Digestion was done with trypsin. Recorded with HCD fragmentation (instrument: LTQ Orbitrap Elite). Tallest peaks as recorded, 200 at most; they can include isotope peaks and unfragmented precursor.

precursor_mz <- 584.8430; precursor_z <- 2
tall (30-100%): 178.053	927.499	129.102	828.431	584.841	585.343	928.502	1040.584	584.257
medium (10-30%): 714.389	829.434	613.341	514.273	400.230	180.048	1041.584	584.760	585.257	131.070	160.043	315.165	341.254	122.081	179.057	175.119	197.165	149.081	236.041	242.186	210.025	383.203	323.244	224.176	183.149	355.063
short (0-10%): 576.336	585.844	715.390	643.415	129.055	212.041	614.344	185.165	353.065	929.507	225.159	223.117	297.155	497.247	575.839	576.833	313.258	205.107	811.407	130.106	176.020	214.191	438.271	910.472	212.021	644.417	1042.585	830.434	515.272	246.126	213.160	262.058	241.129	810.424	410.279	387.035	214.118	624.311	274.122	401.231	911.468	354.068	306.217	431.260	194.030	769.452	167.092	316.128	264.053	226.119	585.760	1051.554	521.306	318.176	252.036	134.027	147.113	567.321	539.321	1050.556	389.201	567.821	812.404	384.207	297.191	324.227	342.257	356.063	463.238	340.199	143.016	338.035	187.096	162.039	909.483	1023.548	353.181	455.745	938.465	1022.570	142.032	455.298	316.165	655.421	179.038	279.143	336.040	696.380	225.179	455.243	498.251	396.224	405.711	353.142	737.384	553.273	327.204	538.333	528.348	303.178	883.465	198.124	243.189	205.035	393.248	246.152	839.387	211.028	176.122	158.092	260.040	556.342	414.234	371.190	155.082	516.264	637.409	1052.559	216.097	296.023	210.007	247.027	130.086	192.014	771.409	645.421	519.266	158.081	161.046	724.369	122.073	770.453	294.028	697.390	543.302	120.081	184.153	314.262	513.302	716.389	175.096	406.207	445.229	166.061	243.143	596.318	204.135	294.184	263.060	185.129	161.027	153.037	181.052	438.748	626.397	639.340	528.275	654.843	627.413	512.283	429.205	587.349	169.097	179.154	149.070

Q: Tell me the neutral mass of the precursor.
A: The calculation (m/z − 1.00728) × 2 returns 1167.671 Da.

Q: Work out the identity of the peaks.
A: 175.119 y(1), 303.178 y(3), 400.230 y(4), 514.273 y(5), 613.341 y(6), 714.389 y(7), 828.431 y(8), 927.499 y(9), 1040.584 y(10), 242.186 b(2), 341.254 b(3), 455.298 b(4), 556.342 b(5), 769.452 b(7), 158.092 y(1)-NH3, 383.203 y(4)-NH3, 497.247 y(5)-NH3, 596.318 y(6)-NH3, 696.380 y(7)-H2O, 810.424 y(8)-H2O, 811.407 y(8)-NH3, 405.711 y(8)-H2O++, 406.207 y(8)-NH3++, 909.483 y(9)-H2O, 910.472 y(9)-NH3, 455.745 y(9)-NH3++, 1022.570 y(10)-H2O, 1023.548 y(10)-NH3, 512.283 y(10)-NH3++, 224.176 b(2)-H2O, 225.159 b(2)-NH3, 323.244 b(3)-H2O, 324.227 b(3)-NH3, 438.271 b(4)-NH3, 538.333 b(5)-H2O, 539.321 b(5)-NH3, 637.409 b(6)-H2O, 214.191 a(2), 313.258 a(3), 528.348 a(5), 575.839 precursor-H2O++, 584.841 precursor++, 155.082 internal-PG, 185.165 internal-LV-CO, 213.160 internal-LV, 214.118 internal-VN, 216.097 internal-NT, 226.119 internal-PGA, 297.155 internal-VNT-H2O, 315.165 internal-VNT, 327.204 internal-LVN, 414.234 internal-VNTV, 176.122 y(1) iso1, 225.179 b(2)-H2O iso1, 243.189 b(2) iso1, 314.262 a(3) iso1, 316.165 internal-VNT iso1, 342.257 b(3) iso1, 384.207 y(4)-NH3 iso1, 401.231 y(4) iso1, 498.251 y(5)-NH3 iso1, 515.272 y(5) iso1, 585.343 precursor++ iso1, 585.844 precursor++ iso2, 614.344 y(6) iso1, 715.390 y(7) iso1, 716.389 y(7) iso2, 770.453 b(7) iso1, 812.404 y(8)-NH3 iso1, 829.434 y(8) iso1, 830.434 y(8) iso2, 911.468 y(9)-NH3 iso1, 928.502 y(9) iso1, 929.507 y(9) iso2, 1041.584 y(10) iso1, 1042.585 y(10) iso2

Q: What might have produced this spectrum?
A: KLVNTVNPGAR
Estimated probability: 99%
Close rivals: none

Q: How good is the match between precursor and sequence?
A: The mass error is -0.8 ppm, as the calculated m/z is 584.8435.

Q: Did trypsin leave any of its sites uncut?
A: 1, located after K1.